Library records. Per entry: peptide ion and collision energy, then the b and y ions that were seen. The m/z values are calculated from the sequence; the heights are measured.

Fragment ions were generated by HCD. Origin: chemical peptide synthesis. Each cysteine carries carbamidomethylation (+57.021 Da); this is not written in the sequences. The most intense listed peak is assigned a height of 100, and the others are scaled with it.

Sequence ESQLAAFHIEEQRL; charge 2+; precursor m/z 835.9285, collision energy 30
(345.1405, 50)[b_3] (416.2616, 33)[y_3]
(458.2245, 27)[b_4] (462.7485, 10)[y_7++]
(529.2617, 20)[b_5] (536.2827, 10)[y_8++]
(545.3042, 27)[y_4] (571.8013, 17)[y_9++]
(600.2988, 27)[b_6] (607.3198, 30)[y_10++]
(663.8619, 30)[y_11++] (674.3468, 57)[y_5]
(727.8912, 20)[y_12++] (747.3672, 10)[b_7]
(770.3812, 13)[b_13++] (771.4072, 30)[y_13++]
(787.4308, 63)[y_6] (884.4261, 20)[b_8]
(924.4897, 100)[y_7] (997.5101, 17)[b_9]
(1071.5582, 87)[y_8] (1142.5953, 93)[y_9]
(1213.6324, 100)[y_10] (1255.5953, 10)[b_11]
(1326.7164, 27)[y_11]

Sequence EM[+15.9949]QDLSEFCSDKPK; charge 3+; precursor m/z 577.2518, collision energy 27
(147.1128, 3)[y_1] (186.6339, 1)[y_3++]
(244.1656, 18)[y_2] (277.0853, 7)[b_2]
(287.6634, 3)[y_5++] (367.6787, 14)[y_6++]
(372.2605, 14)[y_3] (441.2129, 29)[y_7++]
(487.2875, 6)[y_4] (505.7342, 10)[y_8++]
(520.1708, 4)[b_4] (549.2502, 63)[y_9++]
(574.3195, 34)[y_5] (605.7922, 38)[y_10++]
(633.2549, 7)[b_5] (663.3057, 70)[y_11++]
(720.2869, 4)[b_6] (727.3350, 100)[y_12++]
(734.3502, 40)[y_6] (800.8527, 4)[y_13++]
(849.3295, 7)[b_7] (881.4186, 23)[y_7]
(996.3979, 2)[b_8] (1010.4612, 6)[y_8]
(1097.4932, 8)[y_9] (1325.6042, 1)[y_11]

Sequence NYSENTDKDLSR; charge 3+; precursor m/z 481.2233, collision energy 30
(175.1190, 6)[y_1] (262.1510, 8)[y_2]
(278.1135, 5)[b_2] (309.6821, 5)[y_5++]
(367.1956, 3)[y_6++] (375.2350, 18)[y_3]
(417.7194, 9)[y_7++] (474.7409, 27)[y_8++]
(490.2620, 24)[y_4] (539.2622, 31)[y_9++]
(582.7782, 100)[y_10++] (618.3569, 13)[y_5]
(664.3099, 17)[y_11++] (733.3839, 12)[y_6]
(834.4316, 9)[y_7] (948.4745, 10)[y_8]
(1077.5171, 2)[y_9]

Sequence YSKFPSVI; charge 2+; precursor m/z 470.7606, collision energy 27
(132.1019, 100)[y_1] (231.1703, 21)[y_2]
(251.1026, 11)[b_2] (312.1630, 2)[b_5++]
(355.6790, 12)[b_6++] (379.1976, 12)[b_3]
(405.2133, 5)[b_7++] (415.2551, 24)[y_4]
(526.2660, 31)[b_4] (562.3235, 10)[y_5]
(623.3188, 4)[b_5] (690.4185, 27)[y_6]
(710.3508, 52)[b_6] (777.4505, 38)[y_7]
(809.4192, 53)[b_7]

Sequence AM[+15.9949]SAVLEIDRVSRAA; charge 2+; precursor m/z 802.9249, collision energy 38
(161.0921, 2)[y_2] (219.0798, 8)[b_2]
(306.1118, 10)[b_3] (317.1932, 5)[y_3]
(377.1489, 10)[b_4] (404.2252, 10)[y_4]
(444.2565, 22)[y_8++] (503.2936, 10)[y_5]
(508.7778, 5)[y_9++] (565.3198, 8)[y_10++]
(614.8541, 12)[y_11++] (650.3726, 20)[y_12++]
(659.3947, 32)[y_6] (693.8886, 27)[y_13++]
(758.4011, 12)[b_14++] (767.4063, 100)[y_14++]
(887.5057, 5)[y_8] (1016.5483, 8)[y_9]
(1129.6324, 8)[y_10] (1228.7008, 8)[y_11]

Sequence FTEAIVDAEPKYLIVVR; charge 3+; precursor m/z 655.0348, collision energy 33
(175.1190, 30)[y_1] (249.1234, 32)[b_2]
(274.1874, 4)[y_2] (373.2558, 8)[y_3]
(378.1660, 4)[b_3] (445.7947, 3)[y_7++]
(449.2031, 11)[b_4] (486.3398, 11)[y_4]
(494.3211, 34)[y_8++] (594.3610, 17)[y_10++]
(599.4239, 12)[y_5] (601.3086, 4)[b_11++]
(651.8745, 24)[y_11++] (701.4086, 46)[y_12++]
(739.3823, 24)[b_13++] (757.9507, 29)[y_13++]
(762.4872, 29)[y_6] (793.4692, 27)[y_14++]
(857.9905, 31)[y_15++] (890.5822, 9)[y_7]
(908.5144, 10)[y_16++] (987.6349, 100)[y_8]
(1116.6776, 15)[y_9] (1187.7147, 17)[y_10]
(1302.7416, 31)[y_11] (1401.8101, 11)[y_12]

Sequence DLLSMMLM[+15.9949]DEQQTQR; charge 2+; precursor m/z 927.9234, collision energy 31
(175.1190, 24)[y_1] (229.1183, 100)[b_2]
(303.1775, 25)[y_2] (342.2024, 43)[b_3]
(404.2252, 48)[y_3] (429.2344, 31)[b_4]
(526.2273, 7)[y_8++] (532.2838, 36)[y_4]
(560.2748, 10)[b_5] (582.7693, 9)[y_9++]
(648.2896, 5)[y_10++] (660.3423, 35)[y_5]
(691.3154, 18)[b_6] (713.8098, 5)[y_11++]
(757.3258, 3)[y_12++] (789.3849, 37)[y_6]
(804.3994, 7)[b_7] (813.8679, 1)[y_13++]
(904.4119, 61)[y_7] (1051.4473, 61)[y_8]
(1164.5314, 64)[y_9] (1295.5719, 49)[y_10]
(1426.6123, 21)[y_11] (1513.6444, 23)[y_12]

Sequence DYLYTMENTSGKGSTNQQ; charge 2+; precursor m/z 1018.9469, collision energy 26
(147.0764, 16)[y_1] (275.1350, 16)[y_2]
(279.0975, 75)[b_2] (389.1779, 9)[y_3]
(392.1816, 100)[b_3] (490.2256, 6)[y_4]
(555.2449, 15)[b_4] (634.2791, 9)[y_6]
(656.2926, 24)[b_5] (741.8281, 4)[y_14++]
(762.3741, 9)[y_7] (787.3331, 7)[b_6]
(819.3955, 29)[y_8] (823.3597, 9)[y_15++]
(879.9018, 3)[y_16++] (906.4276, 29)[y_9]
(916.3757, 9)[b_7] (945.9124, 13)[b_17++]
(1007.4752, 21)[y_10] (1030.4186, 3)[b_8]
(1121.5182, 26)[y_11] (1131.4663, 6)[b_9]
(1250.5608, 24)[y_12] (1381.6012, 15)[y_13]
(1482.6489, 13)[y_14]

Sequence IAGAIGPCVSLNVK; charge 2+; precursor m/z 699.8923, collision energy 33
(147.1128, 7)[y_1] (185.1284, 25)[b_2]
(242.1499, 67)[b_3] (246.1812, 5)[y_2]
(313.1870, 89)[b_4] (360.2242, 13)[y_3]
(410.2233, 1)[y_7++] (426.2711, 6)[b_5]
(458.7497, 28)[y_8++] (473.3082, 8)[y_4]
(483.2926, 2)[b_6] (487.2604, 16)[y_9++]
(543.8024, 9)[y_10++] (560.3402, 25)[y_5]
(659.4086, 9)[y_6] (819.4393, 6)[y_7]
(916.4921, 41)[y_8] (973.5135, 100)[y_9]
(1086.5975, 24)[y_10] (1157.6348, 2)[y_11]
(1214.6561, 11)[y_12] (1285.6932, 3)[y_13]

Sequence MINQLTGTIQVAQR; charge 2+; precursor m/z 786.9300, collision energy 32
(175.1190, 22)[y_1] (245.1318, 19)[b_2]
(303.1775, 3)[y_2] (359.1747, 10)[b_3]
(374.2146, 15)[y_3] (473.2831, 4)[y_4]
(487.2333, 14)[b_4] (600.3174, 10)[b_5]
(601.3416, 20)[y_5] (714.4257, 17)[y_6]
(815.4734, 9)[y_7] (872.4948, 52)[y_8]
(973.5425, 100)[y_9] (1086.6266, 48)[y_10]
(1214.6852, 5)[y_11] (1328.7281, 15)[y_12]

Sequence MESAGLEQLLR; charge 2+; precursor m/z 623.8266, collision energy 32
(175.1190, 18)[y_1] (261.0904, 61)[b_2]
(288.2030, 10)[y_2] (348.1224, 21)[b_3]
(386.2398, 1)[y_6++] (401.2871, 8)[y_3]
(450.2691, 1)[y_8++] (476.1810, 1)[b_5]
(529.3456, 20)[y_4] (658.3882, 41)[y_5]
(771.4723, 16)[y_6] (828.4938, 68)[y_7]
(899.5309, 30)[y_8] (986.5629, 100)[y_9]
(1115.6055, 16)[y_10]

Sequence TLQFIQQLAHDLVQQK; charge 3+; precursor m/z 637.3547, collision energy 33
(147.1128, 21)[y_1] (215.1390, 86)[b_2]
(275.1714, 27)[y_2] (343.1976, 37)[b_3]
(403.2299, 27)[y_3] (434.2378, 15)[y_7++]
(469.7563, 10)[y_8++] (490.2660, 13)[b_4]
(502.2984, 20)[y_4] (526.2984, 8)[y_9++]
(590.3276, 19)[y_10++] (590.8273, 9)[b_10++]
(603.3501, 4)[b_5] (615.3824, 21)[y_5]
(648.3408, 1)[b_11++] (654.3569, 41)[y_11++]
(710.8990, 72)[y_12++] (730.4094, 27)[y_6]
(731.4086, 10)[b_6] (784.4332, 100)[y_13++]
(848.4625, 65)[y_14++] (859.4672, 1)[b_7]
(867.4683, 38)[y_7] (905.0045, 1)[y_15++]
(938.5054, 44)[y_8] (1051.5895, 23)[y_9]
(1179.6481, 15)[y_10] (1180.6473, 8)[b_10]
(1295.6743, 3)[b_11] (1307.7067, 9)[y_11]
(1420.7906, 5)[y_12]

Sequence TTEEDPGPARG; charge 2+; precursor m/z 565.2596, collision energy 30
(203.1026, 19)[b_2] (277.6559, 9)[y_6++]
(332.1452, 4)[b_3] (400.2303, 5)[y_4]
(457.2518, 8)[y_5] (461.1878, 2)[b_4]
(514.7358, 2)[y_10++] (554.3045, 100)[y_6]
(576.2148, 9)[b_5] (669.3315, 14)[y_7]
(798.3741, 16)[y_8] (927.4166, 26)[y_9]
(1028.4644, 2)[y_10]

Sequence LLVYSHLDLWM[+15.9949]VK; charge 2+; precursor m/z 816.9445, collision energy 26
(147.1128, 31)[y_1] (227.1754, 100)[b_2]
(246.1812, 32)[y_2] (326.2438, 84)[b_3]
(393.2166, 39)[y_3] (529.2786, 28)[y_8++]
(572.7946, 31)[y_9++] (579.2960, 22)[y_4]
(654.3263, 89)[y_10++] (692.3800, 25)[y_5]
(694.3575, 26)[b_11++] (703.8605, 100)[y_11++]
(807.4069, 37)[y_6] (826.4822, 35)[b_7]
(920.4910, 28)[y_7] (941.5091, 28)[b_8]
(1054.5931, 21)[b_9] (1057.5499, 58)[y_8]
(1144.5819, 76)[y_9] (1307.6453, 70)[y_10]
(1387.7079, 25)[b_11] (1406.7137, 36)[y_11]